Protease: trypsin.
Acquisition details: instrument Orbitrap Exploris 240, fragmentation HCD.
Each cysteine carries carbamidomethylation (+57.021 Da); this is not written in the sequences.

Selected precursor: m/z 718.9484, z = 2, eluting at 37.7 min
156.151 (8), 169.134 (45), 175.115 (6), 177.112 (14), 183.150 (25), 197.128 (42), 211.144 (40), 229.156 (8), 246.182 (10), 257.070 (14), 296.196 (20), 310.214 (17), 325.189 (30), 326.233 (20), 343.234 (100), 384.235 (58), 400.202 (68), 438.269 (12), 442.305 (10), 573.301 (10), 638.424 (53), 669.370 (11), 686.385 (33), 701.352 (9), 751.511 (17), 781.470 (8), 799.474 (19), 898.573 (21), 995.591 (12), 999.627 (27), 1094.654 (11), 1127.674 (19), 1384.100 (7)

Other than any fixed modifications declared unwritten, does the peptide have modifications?
No, nothing to report.

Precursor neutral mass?
Take the m/z, subtract 1.00728, multiply what remains by 2, and you get 1435.882 Da.

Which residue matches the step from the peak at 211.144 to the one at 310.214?
The distance between the peaks is 99.070, which fits the residue mass of valine (V), 99.068.

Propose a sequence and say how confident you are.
{"LPVQTFIPVVPVK": "very high, 98%"}

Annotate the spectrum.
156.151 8 ?
169.134 45 int PV-CO
175.115 6 ?
177.112 14 ?
183.150 25 a2+
197.128 42 int PV
211.144 40 b2+
229.156 8 y2-NH3+
246.182 10 y2+
257.070 14 ?
296.196 20 int PVV
310.214 17 b3+
325.189 30 int PVQ
326.233 20 ?
343.234 100 y3+
384.235 58 ?
400.202 68 ?
438.269 12 b4+
442.305 10 y4+
573.301 10 int PVQTF
638.424 53 y6+
669.370 11 b6-NH3+
686.385 33 b6+
701.352 9 ?
751.511 17 y7+
781.470 8 b7-H2O+
799.474 19 b7+
898.573 21 y8+
995.591 12 b9+
999.627 27 y9+
1094.654 11 b10+
1127.674 19 y10+
1384.100 7 ?

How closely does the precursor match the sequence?
The calculated m/z comes out at 718.9474, for an error of +1.4 ppm.

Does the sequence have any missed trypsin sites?
It has none.

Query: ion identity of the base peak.
Identity of m/z 343.234: y3+ - the last 3 residues (PVK), charge 1+.

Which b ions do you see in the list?
b2, b3, b4, b6, b7, b9 and b10.